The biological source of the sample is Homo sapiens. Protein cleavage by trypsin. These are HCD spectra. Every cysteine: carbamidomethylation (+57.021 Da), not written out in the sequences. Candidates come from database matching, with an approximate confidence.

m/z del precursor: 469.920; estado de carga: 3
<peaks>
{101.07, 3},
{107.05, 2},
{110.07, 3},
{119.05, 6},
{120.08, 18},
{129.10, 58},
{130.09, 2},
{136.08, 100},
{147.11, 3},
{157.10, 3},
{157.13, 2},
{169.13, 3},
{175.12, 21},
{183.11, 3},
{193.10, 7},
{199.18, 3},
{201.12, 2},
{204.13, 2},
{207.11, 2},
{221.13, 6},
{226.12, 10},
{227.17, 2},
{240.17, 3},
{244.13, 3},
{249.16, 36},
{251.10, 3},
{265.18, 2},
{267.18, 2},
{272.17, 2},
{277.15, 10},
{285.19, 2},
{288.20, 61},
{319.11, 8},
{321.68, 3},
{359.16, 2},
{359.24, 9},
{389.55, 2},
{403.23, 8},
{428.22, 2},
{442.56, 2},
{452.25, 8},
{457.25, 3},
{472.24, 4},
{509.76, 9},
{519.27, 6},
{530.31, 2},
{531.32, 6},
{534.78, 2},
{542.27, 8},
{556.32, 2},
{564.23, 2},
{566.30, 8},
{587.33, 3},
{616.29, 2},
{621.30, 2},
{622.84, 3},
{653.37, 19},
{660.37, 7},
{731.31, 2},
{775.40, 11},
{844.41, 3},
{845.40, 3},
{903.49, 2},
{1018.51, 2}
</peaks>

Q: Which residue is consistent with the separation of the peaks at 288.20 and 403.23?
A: The residue matching the gap of 115.03 is aspartate (D), residue mass 115.03.

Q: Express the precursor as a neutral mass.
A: First m/z − 1.00728, then × 3: 1406.738 Da.

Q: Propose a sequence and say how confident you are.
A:
#1 YLLDKDEKDLR [almost certain]

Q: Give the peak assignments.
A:
ion	m/z
immonium Y	136.08
y1	175.12
internal LL-CO	199.18
internal LL	227.17
internal DK	244.13
a2	249.16
b2	277.15
y2	288.20
y5-H2O 2+	321.68
internal DKD	359.16
y3	403.23
y7 2+	452.25
internal LDKD	472.24
y8 2+	509.76
y4	531.32
y9 2+	566.30
y10 2+	622.84
y5	660.37
y6	775.40
y7	903.49
y8	1018.51

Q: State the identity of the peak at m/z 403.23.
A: m/z 403.23 is identified as y3, representing the last 3 residues (DLR), charge 1+.

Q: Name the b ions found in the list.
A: b2.

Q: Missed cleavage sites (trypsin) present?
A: Uncut after K5 and K8; total 2.